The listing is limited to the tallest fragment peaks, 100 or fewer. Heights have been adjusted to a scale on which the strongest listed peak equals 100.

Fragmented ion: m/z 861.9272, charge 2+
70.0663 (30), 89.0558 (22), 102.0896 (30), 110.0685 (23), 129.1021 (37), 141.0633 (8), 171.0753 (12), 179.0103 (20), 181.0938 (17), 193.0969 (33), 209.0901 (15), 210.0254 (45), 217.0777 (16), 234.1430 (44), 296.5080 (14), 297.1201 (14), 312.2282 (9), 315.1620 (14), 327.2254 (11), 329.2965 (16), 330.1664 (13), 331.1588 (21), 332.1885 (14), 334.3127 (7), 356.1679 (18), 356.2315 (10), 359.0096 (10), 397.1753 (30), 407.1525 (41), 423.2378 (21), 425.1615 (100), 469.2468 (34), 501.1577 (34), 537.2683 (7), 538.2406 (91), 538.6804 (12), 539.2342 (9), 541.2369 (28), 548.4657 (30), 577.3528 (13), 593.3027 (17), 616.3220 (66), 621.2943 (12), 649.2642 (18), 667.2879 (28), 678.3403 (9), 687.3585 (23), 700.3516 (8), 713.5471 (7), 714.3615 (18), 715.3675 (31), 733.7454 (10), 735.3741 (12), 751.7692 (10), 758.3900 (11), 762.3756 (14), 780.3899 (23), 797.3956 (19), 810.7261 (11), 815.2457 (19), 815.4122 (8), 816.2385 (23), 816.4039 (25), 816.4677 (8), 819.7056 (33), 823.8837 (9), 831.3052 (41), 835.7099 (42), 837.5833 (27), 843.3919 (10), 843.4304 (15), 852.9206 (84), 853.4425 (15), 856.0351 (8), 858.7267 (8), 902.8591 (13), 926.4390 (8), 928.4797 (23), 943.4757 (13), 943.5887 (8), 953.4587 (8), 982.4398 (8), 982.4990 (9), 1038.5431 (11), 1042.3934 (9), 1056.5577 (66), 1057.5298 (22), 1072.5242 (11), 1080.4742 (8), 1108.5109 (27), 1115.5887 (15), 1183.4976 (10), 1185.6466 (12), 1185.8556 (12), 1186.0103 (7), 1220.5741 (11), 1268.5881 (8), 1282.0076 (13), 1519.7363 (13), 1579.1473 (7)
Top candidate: [Gln->pyro-Glu]-QPSELELQQAFHQGK
How sure: 0.99
Modifications: cyclisation to pyroglutamate on the N-terminus; Molecular formula: C76H115N21O25; Theoretical neutral mass: 1721.8373 Da; Explained intensity: 41%; Bonds covered: 12 of 14; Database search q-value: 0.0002
Peak labels:
mz,ion
425.16,b4
538.24,b5
852.92,precursor-H2O++
616.32,y5
1056.56,y9
407.15,b4-H2O
129.10,y1-H2O
469.25,y4
70.07,Imm-P
667.29,b6
780.39,b7
687.36,y6
110.07,Imm-H
797.40,y14-H2O++
356.17,AFH internal
714.36,y12++
181.09,a2
593.30,y10++
209.09,b2
762.38,b7-H2O
332.19,y3
315.16,y3-NH3
1519.74,b13
330.17,SEL internal
943.48,y8
926.44,y8-NH3
815.41,y7

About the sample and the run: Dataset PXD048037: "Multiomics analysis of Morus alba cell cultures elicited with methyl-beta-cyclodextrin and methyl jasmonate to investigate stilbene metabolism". The sample originates from Morus alba. Experimental condition: material: suspension culture cells; extract: total protein, phenol extraction, tryptic digest; treatment: control (unelicited); time: 24 h. Digestion: trypsin. Fragment spectra were generated by CID and measured on 6550 iFunnel Q-TOF LC/MS.